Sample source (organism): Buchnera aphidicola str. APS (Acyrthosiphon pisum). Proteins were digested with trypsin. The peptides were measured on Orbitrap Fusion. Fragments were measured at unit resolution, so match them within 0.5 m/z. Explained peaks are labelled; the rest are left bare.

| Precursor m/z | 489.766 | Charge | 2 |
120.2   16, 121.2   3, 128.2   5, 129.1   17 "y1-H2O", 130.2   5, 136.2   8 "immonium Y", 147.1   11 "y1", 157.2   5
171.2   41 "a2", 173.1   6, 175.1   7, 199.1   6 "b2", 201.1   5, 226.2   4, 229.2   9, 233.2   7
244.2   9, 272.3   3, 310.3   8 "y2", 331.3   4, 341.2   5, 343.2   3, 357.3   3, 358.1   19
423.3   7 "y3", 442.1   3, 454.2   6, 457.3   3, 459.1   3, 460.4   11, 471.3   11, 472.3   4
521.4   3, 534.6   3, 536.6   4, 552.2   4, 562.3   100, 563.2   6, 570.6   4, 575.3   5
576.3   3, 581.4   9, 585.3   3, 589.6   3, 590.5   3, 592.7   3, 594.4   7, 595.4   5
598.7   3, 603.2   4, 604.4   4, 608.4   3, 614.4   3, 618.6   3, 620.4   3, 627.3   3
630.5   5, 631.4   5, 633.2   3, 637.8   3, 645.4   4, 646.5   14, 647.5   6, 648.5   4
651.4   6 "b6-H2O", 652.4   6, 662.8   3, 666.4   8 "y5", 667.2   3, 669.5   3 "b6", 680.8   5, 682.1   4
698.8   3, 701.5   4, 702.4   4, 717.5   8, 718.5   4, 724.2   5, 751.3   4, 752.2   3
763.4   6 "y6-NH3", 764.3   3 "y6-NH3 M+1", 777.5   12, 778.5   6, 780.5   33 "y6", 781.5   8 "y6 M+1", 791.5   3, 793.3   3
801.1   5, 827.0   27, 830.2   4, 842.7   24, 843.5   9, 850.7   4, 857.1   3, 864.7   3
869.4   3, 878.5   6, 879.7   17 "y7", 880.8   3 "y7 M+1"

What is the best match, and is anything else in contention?
VVNNELYK
Confidence in the match: almost certain

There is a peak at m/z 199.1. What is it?
The annotation at m/z 199.1 is b2, which stands for the first 2 residues (VV), charge 1+.

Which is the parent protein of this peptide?
Large ribosomal subunit protein uL2 (rplB, P57588), residues 19 to 26.